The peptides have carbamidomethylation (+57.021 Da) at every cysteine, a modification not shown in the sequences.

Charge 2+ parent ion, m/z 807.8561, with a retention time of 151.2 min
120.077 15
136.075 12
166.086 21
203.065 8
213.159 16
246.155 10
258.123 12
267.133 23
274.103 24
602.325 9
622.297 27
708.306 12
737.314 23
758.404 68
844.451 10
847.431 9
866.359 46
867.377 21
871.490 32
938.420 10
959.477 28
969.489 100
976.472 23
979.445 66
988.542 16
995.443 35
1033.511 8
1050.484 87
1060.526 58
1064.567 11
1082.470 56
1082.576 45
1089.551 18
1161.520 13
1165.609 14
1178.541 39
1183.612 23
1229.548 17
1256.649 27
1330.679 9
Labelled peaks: 1082.470: y10; 995.443: y9; 867.377: y7; 1229.548: y11; 708.306: y13(2+); 136.075: immonium Y; 246.155: y2; 938.420: y8
Candidates:
- AAGDAFSGAYDDLDAR [90%]
Modified residues: none | Chemical formula: C68H99N19O27 | Theoretical neutral mass: 1613.6958 Da | Explained intensity: 16% | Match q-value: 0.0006 | Neutral mass: 1613.698 Da | Specificity: one end was not made by the enzyme

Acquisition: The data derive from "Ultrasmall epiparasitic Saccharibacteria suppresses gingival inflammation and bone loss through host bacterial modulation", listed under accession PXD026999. This one is from Schaalia odontolytica. Sample details: material: cell wall; medium: brain heart infusion (BHI) broth; time: 24 h growth; extract: mutanolysin-released cell wall proteins. The protease here was trypsin. Which instrument? Orbitrap Fusion.